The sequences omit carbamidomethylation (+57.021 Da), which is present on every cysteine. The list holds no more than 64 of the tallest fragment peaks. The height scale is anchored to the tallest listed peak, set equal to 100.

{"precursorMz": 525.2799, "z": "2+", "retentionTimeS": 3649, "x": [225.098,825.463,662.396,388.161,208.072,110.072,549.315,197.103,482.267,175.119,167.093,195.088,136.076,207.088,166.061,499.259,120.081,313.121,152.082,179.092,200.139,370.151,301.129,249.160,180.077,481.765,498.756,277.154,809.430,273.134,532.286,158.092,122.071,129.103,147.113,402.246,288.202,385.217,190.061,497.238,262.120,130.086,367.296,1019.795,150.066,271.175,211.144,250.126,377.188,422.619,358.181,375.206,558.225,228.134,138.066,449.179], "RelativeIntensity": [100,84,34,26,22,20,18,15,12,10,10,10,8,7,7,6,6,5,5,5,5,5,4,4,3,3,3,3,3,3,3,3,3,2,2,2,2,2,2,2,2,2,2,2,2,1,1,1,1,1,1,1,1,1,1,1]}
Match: SHYIFNLR (weak) or SHYLFNLR (weak)
Neutral mass: 1048.545 Da
Interpreted peaks (top candidate):
110.072,immonium H
120.081,immonium F
136.076,immonium Y
158.092,y1-NH3
175.119,y1
197.103,a2
200.139,NL-CO internal
207.088,b2-H2O
225.098,b2
228.134,NL internal
249.160,YI-CO internal
262.120,FN internal
271.175,y2-NH3
273.134,HY-CO internal
277.154,YI internal
288.202,y2
301.129,HY internal
370.151,b3-H2O
385.217,y3-NH3
388.161,b3
402.246,y3
481.765,y7(2+)
532.286,y4-NH3
549.315,y4
662.396,y5
825.463,y6

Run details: The analysed material came from Drosophila melanogaster. Digest: trypsin. Instrument = Q Exactive.